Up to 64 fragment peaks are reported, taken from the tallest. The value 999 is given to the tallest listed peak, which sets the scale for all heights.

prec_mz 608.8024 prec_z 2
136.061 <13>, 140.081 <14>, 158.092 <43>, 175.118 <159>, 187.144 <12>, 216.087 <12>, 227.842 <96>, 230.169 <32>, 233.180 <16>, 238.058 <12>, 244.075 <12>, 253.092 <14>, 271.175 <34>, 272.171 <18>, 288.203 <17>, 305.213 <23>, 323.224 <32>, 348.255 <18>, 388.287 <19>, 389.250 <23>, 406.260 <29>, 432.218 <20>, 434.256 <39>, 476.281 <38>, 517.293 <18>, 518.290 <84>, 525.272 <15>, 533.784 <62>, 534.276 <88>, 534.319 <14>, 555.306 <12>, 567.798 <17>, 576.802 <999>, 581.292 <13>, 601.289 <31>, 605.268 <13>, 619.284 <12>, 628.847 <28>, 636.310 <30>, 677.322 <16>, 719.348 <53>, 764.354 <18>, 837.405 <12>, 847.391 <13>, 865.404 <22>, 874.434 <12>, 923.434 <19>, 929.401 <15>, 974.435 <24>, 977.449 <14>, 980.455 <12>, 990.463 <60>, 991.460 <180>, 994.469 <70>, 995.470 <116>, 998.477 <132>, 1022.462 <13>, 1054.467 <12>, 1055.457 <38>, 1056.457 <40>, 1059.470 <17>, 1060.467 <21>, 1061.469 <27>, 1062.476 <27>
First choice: (tmtpro)-EM(ox)C(cam)STLR [90%]
Modified residues: a TMTpro tag on the N-terminus, oxidation on M2 and carbamidomethylation on C3 | Molecular formula: C42[13C]7H86N12[15N]2O17S2 | Calculated mass: 1215.5912 Da | Precursor mass error: -0.8 ppm | Explained intensity: 51% | Backbone bonds with an ion: 6 of 6 | Source protein: GATOR2 complex protein MIOS (MIOS, Q9NXC5) | Observed mass: 1215.590 Da | Order not fixed by the main ion series: none
Explained peaks: 576.802 = p-CH4SO++; 175.118 = y_1; 719.348 = y_6-CH4SO; 158.092 = y_1-NH3; 434.256 = b_1; 476.281 = y_4; 271.175 = y_2-NH3; 636.310 = y_5; 406.260 = a_1; 305.213 = tag ion; 389.250 = y_3; 865.404 = b_5-CH4SO; 764.354 = b_4-CH4SO; 517.293 = b_2-CH4SO; 288.203 = y_2; 677.322 = b_3-CH4SO; 929.401 = b_5; 581.292 = b_2; 619.284 = y_5-NH3

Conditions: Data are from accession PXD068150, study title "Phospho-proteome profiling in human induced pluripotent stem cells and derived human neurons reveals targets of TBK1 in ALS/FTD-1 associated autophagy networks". The biological source of the sample is Homo sapiens. Conditions of this sample: method: TMTpro 18-plex, Orbitrap HCD MS2. Enzyme used for proteolysis: trypsin. Ions fragmented via HCD.